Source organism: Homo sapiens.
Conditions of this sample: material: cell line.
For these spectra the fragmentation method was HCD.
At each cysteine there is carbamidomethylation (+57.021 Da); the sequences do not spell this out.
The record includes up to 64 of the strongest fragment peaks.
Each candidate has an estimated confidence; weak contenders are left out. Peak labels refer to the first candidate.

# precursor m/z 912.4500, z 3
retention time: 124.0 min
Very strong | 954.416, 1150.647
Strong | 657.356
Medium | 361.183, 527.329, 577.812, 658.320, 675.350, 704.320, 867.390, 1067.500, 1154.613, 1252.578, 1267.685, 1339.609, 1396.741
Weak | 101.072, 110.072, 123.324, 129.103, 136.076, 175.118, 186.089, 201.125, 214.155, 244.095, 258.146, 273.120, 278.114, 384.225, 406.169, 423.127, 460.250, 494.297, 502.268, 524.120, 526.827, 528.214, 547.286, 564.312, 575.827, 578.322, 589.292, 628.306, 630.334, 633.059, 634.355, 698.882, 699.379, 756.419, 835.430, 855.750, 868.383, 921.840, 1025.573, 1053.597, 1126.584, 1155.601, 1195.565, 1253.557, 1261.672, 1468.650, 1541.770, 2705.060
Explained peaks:
101.072,immonium Q
136.076,immonium Y
175.118,y1
201.125,internal TV
258.146,b3
273.120,internal SGQ
361.183,y3
460.250,y4
527.329,b5
577.812,b11^2
589.292,y5
634.355,b12^2
704.320,y6
867.390,y7
954.416,y8
1025.573,b10
1067.500,y9
1154.613,b11
1195.565,y10
1252.578,y11
1339.609,y12
1396.741,b13
1468.650,y13
First choice: SGILRPSTVNELESGQISYDEVGER [90%]
Formula: C115H187N33O44
Theoretical neutral mass: 2734.3410 Da
Mass error: -4.7 ppm
Bond coverage: 16 of 24
Protein match: Desmoplakin (DSP, P15924)
Location: 2225-2249
Order not fixed by the main ion series: S1-I3, L4-R5, P6-N10, G23-E24